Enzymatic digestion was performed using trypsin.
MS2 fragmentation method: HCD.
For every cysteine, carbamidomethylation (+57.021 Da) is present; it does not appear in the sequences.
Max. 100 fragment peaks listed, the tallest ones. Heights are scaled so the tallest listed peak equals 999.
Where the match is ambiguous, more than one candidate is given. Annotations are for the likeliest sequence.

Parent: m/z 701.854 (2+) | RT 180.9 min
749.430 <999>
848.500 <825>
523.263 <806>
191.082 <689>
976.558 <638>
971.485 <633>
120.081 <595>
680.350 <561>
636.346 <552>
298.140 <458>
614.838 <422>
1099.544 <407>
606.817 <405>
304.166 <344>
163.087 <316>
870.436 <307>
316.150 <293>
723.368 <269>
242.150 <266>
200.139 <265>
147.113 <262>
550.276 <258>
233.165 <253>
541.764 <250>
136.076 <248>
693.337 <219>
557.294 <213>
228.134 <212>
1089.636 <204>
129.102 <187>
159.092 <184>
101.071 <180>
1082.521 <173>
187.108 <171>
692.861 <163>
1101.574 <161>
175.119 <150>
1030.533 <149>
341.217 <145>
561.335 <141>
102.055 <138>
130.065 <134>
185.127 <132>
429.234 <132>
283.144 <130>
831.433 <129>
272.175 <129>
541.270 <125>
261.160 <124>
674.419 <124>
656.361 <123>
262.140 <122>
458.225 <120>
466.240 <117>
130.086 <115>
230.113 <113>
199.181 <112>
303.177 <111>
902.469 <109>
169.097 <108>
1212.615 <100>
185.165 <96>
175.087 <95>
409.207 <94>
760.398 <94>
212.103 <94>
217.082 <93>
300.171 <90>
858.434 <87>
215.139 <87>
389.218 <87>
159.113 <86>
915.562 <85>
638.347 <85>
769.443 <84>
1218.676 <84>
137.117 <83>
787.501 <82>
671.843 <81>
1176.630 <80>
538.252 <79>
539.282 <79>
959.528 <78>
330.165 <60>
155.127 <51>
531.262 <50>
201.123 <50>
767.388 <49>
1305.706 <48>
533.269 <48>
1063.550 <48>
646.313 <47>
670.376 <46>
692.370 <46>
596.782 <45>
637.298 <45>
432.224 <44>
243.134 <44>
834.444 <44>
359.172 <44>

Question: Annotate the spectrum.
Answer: 147.113 is y1 +K; 262.140 is y2 +D; 409.207 is y3 +F; 538.252 is y4 +E; 723.368 is y6 +GK; 870.436 is y7 +F; 971.485 is y8 +T; 1099.544 is y9 +Q; 550.276 is y9^2; 1212.615 is y10 +I; 606.817 is y10^2; 191.082 is b1 +(carb)-F; 304.166 is b2 +I; 432.224 is b3 +Q; 533.269 is b4 +T; 129.102 is y1-H2O; 130.086 is y1-NH3; 1082.521 is y9-NH3; 541.270 is y9-H2O^2; 541.764 is y9-NH3^2; 163.087 is a1; 693.337 is precursor-NH3^2; 101.071 is imm. Q; 102.055 is imm. E; 120.081 is imm. F

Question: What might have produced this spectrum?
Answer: (carb)-FIQTFGKEFDK [confident, 99%]

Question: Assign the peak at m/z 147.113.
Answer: Peak at m/z 147.113, assigned y1: the last residue (K), charge 1+.

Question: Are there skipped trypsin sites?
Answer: The enzyme failed to cut after K7, giving a count of 1.